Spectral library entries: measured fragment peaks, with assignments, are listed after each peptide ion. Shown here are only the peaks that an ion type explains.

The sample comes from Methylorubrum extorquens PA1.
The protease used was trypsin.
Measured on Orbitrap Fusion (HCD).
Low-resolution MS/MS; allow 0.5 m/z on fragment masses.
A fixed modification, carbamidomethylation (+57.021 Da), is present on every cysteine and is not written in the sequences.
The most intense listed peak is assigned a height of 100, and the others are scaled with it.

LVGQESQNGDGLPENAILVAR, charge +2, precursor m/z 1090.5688
    175.12; 14 (y1)
    246.20; 20 (y2)
    345.17; 25 (y3)
    458.34; 42 (y4)
    571.31; 9 (y5)
    756.55; 11 (y7)
    856.46; 13 (b8)
    982.62; 100 (y9)
    983.58; 34 (y9 M+1)
    1010.47; 9 (b10-H2O)
    1028.43; 8 (b10)
    1081.63; 11 (precursor-H2O^2+)
    1095.71; 8 (y10)
    1152.67; 28 (y11)
    1153.62; 13 (y11 M+1)
    1198.71; 8 (b12)
    1324.76; 24 (y13)
    1438.86; 24 (y14)
How sure: high, 99%

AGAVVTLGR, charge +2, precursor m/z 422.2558
    129.17; 17 (b2)
    158.13; 8 (y1-NH3)
    175.10; 21 (y1)
    200.07; 58 (b3)
    232.18; 6 (y2)
    271.12; 24 (a4)
    299.08; 17 (b4)
    345.18; 11 (y3)
    446.25; 67 (y4)
    447.30; 10 (y4 M+1)
    499.23; 5 (b6)
    545.32; 100 (y5)
    546.33; 22 (y5 M+1)
    644.52; 14 (y6)
    645.43; 7 (y6 M+1)
    772.49; 5 (y8)
How sure: high, 99%